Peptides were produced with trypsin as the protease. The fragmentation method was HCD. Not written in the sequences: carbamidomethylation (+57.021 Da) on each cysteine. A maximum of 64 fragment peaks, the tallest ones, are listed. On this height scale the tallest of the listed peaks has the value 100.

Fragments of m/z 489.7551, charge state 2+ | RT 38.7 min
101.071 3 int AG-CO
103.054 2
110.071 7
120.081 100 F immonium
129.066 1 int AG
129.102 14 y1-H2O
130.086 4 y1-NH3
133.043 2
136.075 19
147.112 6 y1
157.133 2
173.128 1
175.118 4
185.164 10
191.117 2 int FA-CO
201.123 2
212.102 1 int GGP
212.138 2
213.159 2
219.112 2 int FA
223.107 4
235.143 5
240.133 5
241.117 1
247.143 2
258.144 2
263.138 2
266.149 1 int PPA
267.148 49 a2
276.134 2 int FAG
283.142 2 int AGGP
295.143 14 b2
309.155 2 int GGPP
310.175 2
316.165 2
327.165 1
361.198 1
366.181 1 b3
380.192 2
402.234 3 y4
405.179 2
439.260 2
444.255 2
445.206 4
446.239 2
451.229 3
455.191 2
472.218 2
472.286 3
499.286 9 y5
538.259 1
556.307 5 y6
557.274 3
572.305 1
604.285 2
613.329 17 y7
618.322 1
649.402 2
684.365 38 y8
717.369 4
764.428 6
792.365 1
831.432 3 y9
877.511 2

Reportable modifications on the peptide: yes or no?
Modifications to report: none.

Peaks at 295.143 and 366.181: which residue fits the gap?
The gap comes to 71.038. The residue that fits is alanine (A), residue mass 71.037.

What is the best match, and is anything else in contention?
FFAGGPPASK
Confidence in the match: near certain
Next best: none close

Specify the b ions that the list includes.
b2 and b3.

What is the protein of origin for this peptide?
Matrix-remodeling-associated protein 5 (MXRA5, Q9NR99), residues 1836 to 1845.

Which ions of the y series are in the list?
y1, y4, y5, y6, y7, y8 and y9.

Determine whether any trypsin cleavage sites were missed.
Count: 0.